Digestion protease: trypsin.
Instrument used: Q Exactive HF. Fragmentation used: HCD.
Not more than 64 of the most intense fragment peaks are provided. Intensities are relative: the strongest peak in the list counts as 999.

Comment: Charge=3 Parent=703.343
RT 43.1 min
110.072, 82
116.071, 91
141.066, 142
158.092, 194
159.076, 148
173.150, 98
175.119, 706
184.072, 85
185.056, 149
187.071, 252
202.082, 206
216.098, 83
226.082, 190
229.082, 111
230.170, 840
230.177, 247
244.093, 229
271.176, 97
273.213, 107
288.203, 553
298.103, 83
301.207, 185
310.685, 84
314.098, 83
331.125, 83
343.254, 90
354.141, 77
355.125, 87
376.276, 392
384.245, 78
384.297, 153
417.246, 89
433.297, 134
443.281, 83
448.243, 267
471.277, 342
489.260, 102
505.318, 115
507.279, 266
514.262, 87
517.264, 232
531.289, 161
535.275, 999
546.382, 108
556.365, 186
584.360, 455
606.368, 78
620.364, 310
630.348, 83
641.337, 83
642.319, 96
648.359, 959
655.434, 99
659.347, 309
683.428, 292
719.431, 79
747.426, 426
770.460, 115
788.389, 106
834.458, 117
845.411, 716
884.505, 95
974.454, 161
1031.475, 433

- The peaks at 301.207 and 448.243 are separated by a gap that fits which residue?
  The spacing of 147.036 matches methionine (M) with oxidation, whose residue mass is 147.035.

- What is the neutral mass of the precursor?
  The calculation (m/z − 1.00728) × 3 returns 2107.007 Da.

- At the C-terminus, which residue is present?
  R = arginine.

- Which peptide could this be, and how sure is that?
  [TMT6plex]-AM[Oxidation]SLVSNEGEGEQNEIR
Probability: 0.99
Alternative assignments: none

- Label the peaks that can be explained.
  535.275 is b3+, 648.359 is b4+, 230.170 is cleaved tag, 845.411 is y7+, 175.119 is y1+, 288.203 is y2+, 584.360 is b4-CH4SO+, 1031.475 is y9+, 747.426 is b5+, 471.277 is b3-CH4SO+, 620.364 is a4+, 659.347 is y5+, 683.428 is b5-CH4SO+, 448.243 is b2+, 507.279 is a3+, 187.071 is EG internal, 517.264 is b3-H2O+, 244.093 is NE internal, 202.082 is SN internal, 158.092 is y1-NH3+, 226.082 is NE-H2O internal, 301.207 is b1+, 531.289 is y4+, 974.454 is y8+, 159.076 is EG-CO internal, 834.458 is b6+, 770.460 is b6-CH4SO+, 273.213 is a1+, 788.389 is y6+, 271.176 is y2-NH3+, 642.319 is y5-NH3+, 884.505 is b7-CH4SO+, 417.246 is y3+, 514.262 is y4-NH3+, 184.072 is SN-H2O internal, 331.125 is SNE internal, 216.098 is NE-CO internal, 641.337 is y5-H2O+, 630.348 is b4-H2O+, 719.431 is a5+, 384.245 is b2-CH4SO+

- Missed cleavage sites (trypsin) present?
  There are none.